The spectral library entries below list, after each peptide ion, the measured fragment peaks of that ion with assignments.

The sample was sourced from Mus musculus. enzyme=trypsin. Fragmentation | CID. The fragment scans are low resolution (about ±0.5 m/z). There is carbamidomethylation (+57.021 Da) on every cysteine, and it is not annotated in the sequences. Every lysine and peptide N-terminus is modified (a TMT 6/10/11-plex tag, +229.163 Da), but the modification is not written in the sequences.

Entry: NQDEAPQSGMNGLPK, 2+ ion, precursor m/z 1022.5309
344.18 9 b(1)
472.23 6 b(2)
473.33 100 y(2)
474.36 9 y(2) M+1
568.52 4 y(3)-H2O
586.28 5
587.41 56 b(3)
637.27 4
643.52 14 y(4)
654.38 7
675.00 4
716.41 37 b(4)
730.00 18
748.98 13
753.15 6
757.43 8 y(5)
759.29 4
784.36 37
787.42 73 b(5)
788.39 4 b(5) M+1
791.38 4
802.43 4
811.31 6
841.95 5
857.59 6
878.23 4
888.53 9 y(6)
889.27 4
890.01 4
903.54 7
907.73 5
910.77 8
921.86 5
927.59 5 y(7)-H2O
932.18 8
939.42 4
940.28 5
943.07 7
943.83 4
945.54 16 y(7)
958.54 34
960.43 6
962.32 6
963.48 7
964.91 7
968.26 5
969.25 15
970.28 8
976.53 6
977.34 6
978.42 12
981.30 7
986.59 15
987.52 7
989.62 8
990.56 30
991.95 10
999.69 8
1000.52 5
1001.23 20
1004.51 72
1005.22 26
1005.87 9
1009.18 5
1012.60 10 b(7)
1013.91 40 p-H2O++
1032.57 10 y(8)
1037.45 9
1099.51 10 b(8)
1152.29 4
1156.49 6 b(9)
1176.35 7
1257.71 94 y(10)
1259.54 5
1287.67 6 b(10)
1328.74 34 y(11)
1401.80 10 b(11)
1402.61 7 b(11) M+1
1414.28 7
1439.77 11 y(12)-H2O
1440.85 8
1456.87 4
1457.83 61 y(12)
1458.77 35
1459.68 6
1517.18 4
1543.73 17
1544.68 4
1553.73 5 b(13)-H2O
1554.71 15 b(13)-NH3
1555.73 8 b(13)-NH3 M+1
1571.80 98 b(13)
1572.93 25
1573.77 4
1684.97 5
1686.86 5
1700.83 12 y(14)
1851.72 4
1871.41 10
1890.11 6
Match probability: 99%